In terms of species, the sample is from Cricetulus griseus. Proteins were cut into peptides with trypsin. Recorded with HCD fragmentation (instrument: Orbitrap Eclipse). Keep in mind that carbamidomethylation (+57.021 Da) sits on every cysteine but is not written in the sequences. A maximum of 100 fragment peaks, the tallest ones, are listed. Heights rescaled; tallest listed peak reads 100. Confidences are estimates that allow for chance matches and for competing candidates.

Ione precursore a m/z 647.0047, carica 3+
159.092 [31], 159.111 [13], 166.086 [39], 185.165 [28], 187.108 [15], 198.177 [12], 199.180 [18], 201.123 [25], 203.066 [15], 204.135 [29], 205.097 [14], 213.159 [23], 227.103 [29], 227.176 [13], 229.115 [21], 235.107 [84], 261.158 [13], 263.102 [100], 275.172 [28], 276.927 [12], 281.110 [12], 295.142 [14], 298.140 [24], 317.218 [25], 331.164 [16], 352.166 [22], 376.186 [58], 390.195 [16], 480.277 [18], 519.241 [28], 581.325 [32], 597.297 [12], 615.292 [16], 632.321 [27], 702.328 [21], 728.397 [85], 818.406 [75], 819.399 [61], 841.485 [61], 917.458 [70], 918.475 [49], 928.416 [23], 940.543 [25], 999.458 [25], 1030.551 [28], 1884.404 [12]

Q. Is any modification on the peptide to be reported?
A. No modification to report.

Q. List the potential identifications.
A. LDSGELSPEAVLFTYLGK
Certainty: 0.99

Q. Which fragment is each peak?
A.
| m/z | ion |
|---|---|
| 159.11 | y3++ |
| 187.11 | y2-NH3 |
| 201.12 | a2 |
| 204.14 | y2 |
| 229.12 | b2 |
| 298.14 | b3-H2O |
| 317.22 | y3 |
| 480.28 | y4 |
| 581.33 | y5 |
| 615.29 | b6 |
| 702.33 | b7 |
| 728.40 | y6 |
| 841.49 | y7 |
| 928.42 | b9 |
| 940.54 | y8 |
| 999.46 | b10 |

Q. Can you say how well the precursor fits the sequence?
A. The calculated m/z comes out at 647.0068, for an error of -3.3 ppm.

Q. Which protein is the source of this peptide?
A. Fatty-acid amide hydrolase 1 (Faah, G3GYM8), residues 86 to 103.

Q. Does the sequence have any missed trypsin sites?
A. The peptide contains none.